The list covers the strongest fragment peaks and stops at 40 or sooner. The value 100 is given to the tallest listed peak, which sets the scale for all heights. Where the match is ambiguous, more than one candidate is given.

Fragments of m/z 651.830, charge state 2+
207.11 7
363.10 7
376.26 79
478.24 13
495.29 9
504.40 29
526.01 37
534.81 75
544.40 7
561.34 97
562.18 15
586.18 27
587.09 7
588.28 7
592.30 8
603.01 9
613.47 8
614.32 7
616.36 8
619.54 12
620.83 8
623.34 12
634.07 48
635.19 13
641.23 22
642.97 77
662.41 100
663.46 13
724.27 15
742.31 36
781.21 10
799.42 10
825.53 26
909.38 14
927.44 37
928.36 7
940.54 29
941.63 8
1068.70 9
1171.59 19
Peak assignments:
376.26 y(1) +K[TMT6plex]
504.40 y(2) +Q
561.34 y(3) +G
662.41 y(4) +T
825.53 y(5) +Y
940.54 y(6) +D
1068.70 y(7) +Q
534.81 y(7) 2+
363.10 b(3) +SFQ
478.24 b(4) +D
641.23 b(5) +Y
742.31 b(6) +T
799.42 b(7) +G
927.44 b(8) +Q
544.40 y(3)-NH3
526.01 y(7)-H2O 2+
623.34 b(5)-H2O
724.27 b(6)-H2O
909.38 b(8)-H2O
207.11 a(2)
642.97 precursor-H2O 2+
562.18 y(3) M+1
663.46 y(4) M+1
928.36 b(8) M+1
941.63 y(6) M+1
Peptide matches:
1) SFQDYTGQK[TMT6plex] (very strong, 99%)
Modifications: a TMT 6/10/11-plex tag on K9
Theoretical neutral mass: 1301.6455 Da
Matched intensity: 80%
Backbone bonds with an ion: 7 of 8
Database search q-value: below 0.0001
Organism: Homo sapiens
Neutral mass: 1301.645 Da
Order not shown by the fragments: S1-F2

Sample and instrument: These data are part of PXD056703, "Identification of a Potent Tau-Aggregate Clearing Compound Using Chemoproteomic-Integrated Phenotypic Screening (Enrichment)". Taxonomy: Homo sapiens. Sample conditions: strain: SH-SY5Y; material: cell lysate; extract: streptavidin enrichment of probe-labelled proteins. Proteins were proteolysed with trypsin. Setup: Orbitrap Fusion Lumos, CID. Fragment masses are of low resolution, good to about 0.5 m/z.